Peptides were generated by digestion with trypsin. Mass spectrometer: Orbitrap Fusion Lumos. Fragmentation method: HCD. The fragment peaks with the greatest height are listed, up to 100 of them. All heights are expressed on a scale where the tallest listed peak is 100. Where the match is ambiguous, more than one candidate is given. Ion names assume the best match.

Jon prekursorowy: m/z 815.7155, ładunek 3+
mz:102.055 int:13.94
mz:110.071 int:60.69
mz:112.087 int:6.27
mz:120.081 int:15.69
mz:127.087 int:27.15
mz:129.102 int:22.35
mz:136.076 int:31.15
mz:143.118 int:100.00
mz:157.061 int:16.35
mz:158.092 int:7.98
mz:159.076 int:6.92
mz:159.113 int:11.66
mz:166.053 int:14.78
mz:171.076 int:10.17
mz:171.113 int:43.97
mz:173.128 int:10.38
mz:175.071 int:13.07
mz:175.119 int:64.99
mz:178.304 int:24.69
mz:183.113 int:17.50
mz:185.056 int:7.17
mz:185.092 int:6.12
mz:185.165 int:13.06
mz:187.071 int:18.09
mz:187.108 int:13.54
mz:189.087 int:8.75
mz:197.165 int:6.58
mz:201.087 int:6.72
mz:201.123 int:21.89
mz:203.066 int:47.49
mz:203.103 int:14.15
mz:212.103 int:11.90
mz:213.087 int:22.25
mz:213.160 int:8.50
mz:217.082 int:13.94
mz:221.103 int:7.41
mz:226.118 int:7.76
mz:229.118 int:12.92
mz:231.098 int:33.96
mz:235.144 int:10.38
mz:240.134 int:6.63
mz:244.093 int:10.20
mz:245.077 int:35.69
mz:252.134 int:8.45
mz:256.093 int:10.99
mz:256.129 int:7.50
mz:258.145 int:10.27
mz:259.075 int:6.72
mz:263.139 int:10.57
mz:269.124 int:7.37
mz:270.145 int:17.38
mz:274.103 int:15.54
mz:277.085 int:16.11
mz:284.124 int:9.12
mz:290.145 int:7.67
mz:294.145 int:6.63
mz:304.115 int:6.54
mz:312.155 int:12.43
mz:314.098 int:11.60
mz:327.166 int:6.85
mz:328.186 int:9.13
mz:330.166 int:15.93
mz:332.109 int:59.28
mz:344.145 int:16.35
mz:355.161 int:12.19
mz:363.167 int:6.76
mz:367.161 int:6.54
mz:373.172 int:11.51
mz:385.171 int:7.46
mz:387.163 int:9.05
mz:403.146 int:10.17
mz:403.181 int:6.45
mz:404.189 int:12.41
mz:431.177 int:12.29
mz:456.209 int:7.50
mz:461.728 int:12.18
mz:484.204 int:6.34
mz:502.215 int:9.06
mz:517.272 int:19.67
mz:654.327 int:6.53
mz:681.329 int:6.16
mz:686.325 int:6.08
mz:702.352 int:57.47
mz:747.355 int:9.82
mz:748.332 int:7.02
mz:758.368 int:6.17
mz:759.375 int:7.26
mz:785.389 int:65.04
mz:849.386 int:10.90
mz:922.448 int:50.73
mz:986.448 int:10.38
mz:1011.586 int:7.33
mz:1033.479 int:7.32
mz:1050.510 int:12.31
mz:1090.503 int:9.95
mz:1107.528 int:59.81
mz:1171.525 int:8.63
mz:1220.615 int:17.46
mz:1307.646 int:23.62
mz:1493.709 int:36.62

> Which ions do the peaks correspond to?
| m/z | ion |
|---|---|
| 102.055 | E immonium |
| 110.071 | H immonium |
| 112.087 | R-17 immonium |
| 143.118 | a2 |
| 158.092 | y1-17 |
| 171.113 | b2 |
| 175.119 | y1 |
| 240.134 | b3-18 |
| 256.093 | GES-18 internal |
| 258.145 | b3 |
| 274.103 | GES internal |
| 290.145 | y2 |
| 312.155 | EVT-18 internal |
| 314.098 | SDE-18 internal |
| 330.166 | EVT internal |
| 332.109 | SDE internal |
| 344.145 | DEV internal |
| 355.161 | b4-18 |
| 373.172 | b4 |
| 387.163 | y3-17 |
| 404.189 | y3 |
| 431.177 | VSDE internal |
| 484.204 | b5-18 |
| 502.215 | b5 |
| 517.272 | y4 |
| 654.327 | y12-64(2+) |
| 686.325 | y12(2+) |
| 702.352 | y6 |
| 785.389 | y7-64 |
| 849.386 | y7 |
| 922.448 | y8-64 |
| 986.448 | y8 |
| 1050.510 | y9-64 |
| 1107.528 | y10-64 |
| 1171.525 | y10 |
| 1220.615 | y11-64 |
| 1307.646 | y12-64 |
| 1493.709 | y14-64 |

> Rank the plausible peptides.
AVSDEVTSVGESLGQHM[+15.9949]GQLNDR
ID confidence: very strong

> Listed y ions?
y1, y2, y3, y4, y6, y7, y8, y10 and y12.

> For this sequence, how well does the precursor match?
The error is +0.4 ppm relative to the theoretical m/z of 815.7152.